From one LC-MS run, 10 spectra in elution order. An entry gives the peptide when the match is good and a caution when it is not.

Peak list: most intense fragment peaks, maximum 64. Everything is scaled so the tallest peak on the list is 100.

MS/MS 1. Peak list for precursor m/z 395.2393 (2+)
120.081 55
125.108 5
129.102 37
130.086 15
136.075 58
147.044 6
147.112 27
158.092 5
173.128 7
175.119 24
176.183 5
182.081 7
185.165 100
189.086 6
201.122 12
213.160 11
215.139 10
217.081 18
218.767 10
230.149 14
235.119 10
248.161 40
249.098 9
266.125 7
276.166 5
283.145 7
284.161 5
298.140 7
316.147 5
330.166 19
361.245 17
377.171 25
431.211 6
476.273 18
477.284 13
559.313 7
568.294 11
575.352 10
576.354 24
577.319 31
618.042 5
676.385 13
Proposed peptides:
1. LVTDLTK | confident
Mods: none
Peak annotations:
ion	m/z
y1-H2O+	129.102
y1-NH3+	130.086
y1+	147.112
internal-VT-CO	173.128
a2+	185.165
internal-TD-CO	189.086
internal-VT	201.122
b2+	213.160
internal-LT	215.139
internal-TD	217.081
y2-H2O+	230.149
y2+	248.161
internal-TDL	330.166
y3+	361.245
internal-TDLT	431.211
y4+	476.273
y5-H2O+	559.313
y5+	577.319
y6+	676.385

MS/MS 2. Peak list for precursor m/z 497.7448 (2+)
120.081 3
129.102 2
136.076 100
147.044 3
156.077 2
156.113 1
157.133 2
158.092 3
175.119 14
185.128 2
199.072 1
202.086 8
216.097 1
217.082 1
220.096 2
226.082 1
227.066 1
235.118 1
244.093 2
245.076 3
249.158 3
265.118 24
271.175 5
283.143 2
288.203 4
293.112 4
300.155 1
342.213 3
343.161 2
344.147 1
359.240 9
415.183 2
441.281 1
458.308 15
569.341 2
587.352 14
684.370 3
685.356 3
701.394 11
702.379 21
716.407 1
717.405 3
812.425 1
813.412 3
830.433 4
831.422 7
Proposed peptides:
1. YEAIDDLR | leaning
Peak annotations:
ion	m/z
imm. Y	136.076
internal-AI-CO	157.133
y1-NH3+	158.092
y1+	175.119
internal-AI	185.128
a2+	265.118
y2-NH3+	271.175
y2+	288.203
b2+	293.112
internal-AID	300.155
internal-IDD	344.147
internal-AIDD	415.183
y6-H2O+	684.370
y6-NH3+	685.356
y6+	702.379
y7-H2O+	813.412
y7+	831.422
Another precursor seems to contribute: YENEVALR (2+, m/z 497.25): y3+ 359.240, y4+ 458.308, y5+ 587.352, y6+ 701.394, y7+ 830.433

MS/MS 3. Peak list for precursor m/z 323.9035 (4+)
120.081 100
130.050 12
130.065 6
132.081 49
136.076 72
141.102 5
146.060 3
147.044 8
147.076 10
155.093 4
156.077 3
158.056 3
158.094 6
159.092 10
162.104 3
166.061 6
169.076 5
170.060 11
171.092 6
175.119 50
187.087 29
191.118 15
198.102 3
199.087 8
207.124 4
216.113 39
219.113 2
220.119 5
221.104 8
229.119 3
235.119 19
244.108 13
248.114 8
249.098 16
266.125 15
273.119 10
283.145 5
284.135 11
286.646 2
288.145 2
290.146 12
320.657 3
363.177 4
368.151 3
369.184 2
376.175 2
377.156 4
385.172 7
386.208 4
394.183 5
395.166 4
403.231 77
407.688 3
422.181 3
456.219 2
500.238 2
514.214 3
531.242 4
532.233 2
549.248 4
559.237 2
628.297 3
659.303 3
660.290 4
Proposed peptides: unknown

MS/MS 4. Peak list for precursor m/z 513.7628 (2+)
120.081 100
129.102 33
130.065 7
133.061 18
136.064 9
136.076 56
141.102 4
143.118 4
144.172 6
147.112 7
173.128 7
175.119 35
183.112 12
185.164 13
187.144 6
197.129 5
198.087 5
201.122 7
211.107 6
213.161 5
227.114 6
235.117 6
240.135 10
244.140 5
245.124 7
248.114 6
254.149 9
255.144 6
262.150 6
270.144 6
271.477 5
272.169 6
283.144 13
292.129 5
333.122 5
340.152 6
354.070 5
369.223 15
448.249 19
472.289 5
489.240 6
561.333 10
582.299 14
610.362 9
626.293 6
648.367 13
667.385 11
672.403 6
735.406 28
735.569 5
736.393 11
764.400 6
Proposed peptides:
1. SGFSSISVSR | fairly confident
Mods: none
Peak annotations:
ion	m/z
imm. F	120.081
y1+	175.119
y2-H2O+	244.140
y2-NH3+	245.124
y2+	262.150
y5-H2O++	272.169
b3+	292.129
y4+	448.249
y5+	561.333
y6+	648.367
y7+	735.406

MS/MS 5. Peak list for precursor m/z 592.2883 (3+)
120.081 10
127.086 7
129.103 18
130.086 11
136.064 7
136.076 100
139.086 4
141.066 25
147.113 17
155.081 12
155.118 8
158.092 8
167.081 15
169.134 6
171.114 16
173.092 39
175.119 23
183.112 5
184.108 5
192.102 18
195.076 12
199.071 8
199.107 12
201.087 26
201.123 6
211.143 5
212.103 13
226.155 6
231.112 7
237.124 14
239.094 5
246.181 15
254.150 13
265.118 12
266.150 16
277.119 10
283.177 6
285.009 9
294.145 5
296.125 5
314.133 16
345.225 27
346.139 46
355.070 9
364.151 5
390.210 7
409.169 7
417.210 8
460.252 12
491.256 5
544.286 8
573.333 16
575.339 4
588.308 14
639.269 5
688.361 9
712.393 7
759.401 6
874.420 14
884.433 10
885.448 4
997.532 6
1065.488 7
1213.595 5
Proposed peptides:
1. AEYTPTDLGDHTVEVK | confident
Mods: none
Peak annotations:
ion	m/z
y1-H2O+	129.103
y1-NH3+	130.086
imm. Y	136.076
y1+	147.113
a2+	173.092
b2+	201.087
y2+	246.181
internal-PTD-H2O	296.125
internal-PTD	314.133
b3-H2O+	346.139
b3+	364.151
y5+	575.339
y6+	712.393
y9+	997.532
y11+	1213.595

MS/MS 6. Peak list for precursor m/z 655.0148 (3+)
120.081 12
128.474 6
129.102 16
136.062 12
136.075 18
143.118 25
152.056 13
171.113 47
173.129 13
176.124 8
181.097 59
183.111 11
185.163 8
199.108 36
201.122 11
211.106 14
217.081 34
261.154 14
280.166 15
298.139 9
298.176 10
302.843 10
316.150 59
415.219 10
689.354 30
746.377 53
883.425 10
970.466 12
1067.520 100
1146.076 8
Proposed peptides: unknown

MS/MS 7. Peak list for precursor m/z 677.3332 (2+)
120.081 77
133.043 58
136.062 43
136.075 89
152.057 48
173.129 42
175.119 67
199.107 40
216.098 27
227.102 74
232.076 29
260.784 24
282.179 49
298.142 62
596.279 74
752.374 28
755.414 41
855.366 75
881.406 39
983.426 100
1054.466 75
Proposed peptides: no confident match

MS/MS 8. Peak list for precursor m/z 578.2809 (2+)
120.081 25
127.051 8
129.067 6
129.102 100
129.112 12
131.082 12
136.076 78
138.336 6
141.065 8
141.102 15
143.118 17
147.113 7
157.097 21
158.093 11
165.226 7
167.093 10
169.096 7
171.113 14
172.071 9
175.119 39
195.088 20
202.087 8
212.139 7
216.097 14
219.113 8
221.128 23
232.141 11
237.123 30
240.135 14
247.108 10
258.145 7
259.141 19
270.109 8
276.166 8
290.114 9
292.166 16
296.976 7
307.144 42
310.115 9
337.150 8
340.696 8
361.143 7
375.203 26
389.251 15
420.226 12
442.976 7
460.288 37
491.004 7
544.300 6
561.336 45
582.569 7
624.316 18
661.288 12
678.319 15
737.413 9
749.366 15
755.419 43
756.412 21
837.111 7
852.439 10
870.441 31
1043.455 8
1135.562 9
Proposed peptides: unidentified

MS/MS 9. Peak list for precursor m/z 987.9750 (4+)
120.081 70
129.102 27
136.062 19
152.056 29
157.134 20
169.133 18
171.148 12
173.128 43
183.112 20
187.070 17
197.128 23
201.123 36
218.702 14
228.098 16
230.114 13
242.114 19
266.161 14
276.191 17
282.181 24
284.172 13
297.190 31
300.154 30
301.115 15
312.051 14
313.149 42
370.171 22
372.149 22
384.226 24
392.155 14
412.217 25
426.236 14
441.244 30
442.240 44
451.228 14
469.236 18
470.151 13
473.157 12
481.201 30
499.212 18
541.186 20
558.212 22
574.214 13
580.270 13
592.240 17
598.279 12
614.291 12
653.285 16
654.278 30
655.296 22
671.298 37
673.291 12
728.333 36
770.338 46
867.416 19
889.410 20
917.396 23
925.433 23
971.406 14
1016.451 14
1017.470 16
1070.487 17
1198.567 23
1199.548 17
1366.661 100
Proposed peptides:
1. AIDANGEPVTQGGDDFVVTVEGPSGAVPAKVQDNGDGTHK | fairly confident
Mods: none
Peak annotations:
ion	m/z
imm. F	120.081
y1-H2O+	129.102
a2+	157.134
internal-GPS	242.114
y2-H2O+	266.161
y2+	284.172
internal-PAK	297.190
b3+	300.154
internal-DAN	301.115
internal-PSGA	313.149
internal-ANGE	372.149
internal-PSGAV	412.217
internal-PVTQ	426.236
y4+	442.240
y6+	614.291
b7-H2O+	653.285
b7-NH3+	654.278
b7+	671.298
y7+	728.333
b9+	867.416
y9+	971.406
y10+	1070.487
y11+	1198.567
y13+	1366.661

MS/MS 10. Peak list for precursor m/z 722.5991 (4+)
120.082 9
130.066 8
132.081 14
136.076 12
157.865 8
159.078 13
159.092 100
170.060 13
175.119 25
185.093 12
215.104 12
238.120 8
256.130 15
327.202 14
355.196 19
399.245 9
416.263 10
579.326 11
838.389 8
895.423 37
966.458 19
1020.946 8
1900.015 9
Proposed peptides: unidentified

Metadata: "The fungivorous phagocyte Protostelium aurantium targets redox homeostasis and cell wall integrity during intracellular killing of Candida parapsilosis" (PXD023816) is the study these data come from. The study covers Lodderomyces parapsilosis and Planoprotostelium fungivorum. Sample details: material: amoeba trophozoite cytoplasmic granules; medium: 2 mM phosphate buffer with Candida parapsilosis as food; extract: 2% acetic acid extract of membrane pellet, 10 kDa concentrated. Proteins were subjected to digestion with trypsin. What were the spectra measured on? Q Exactive HF.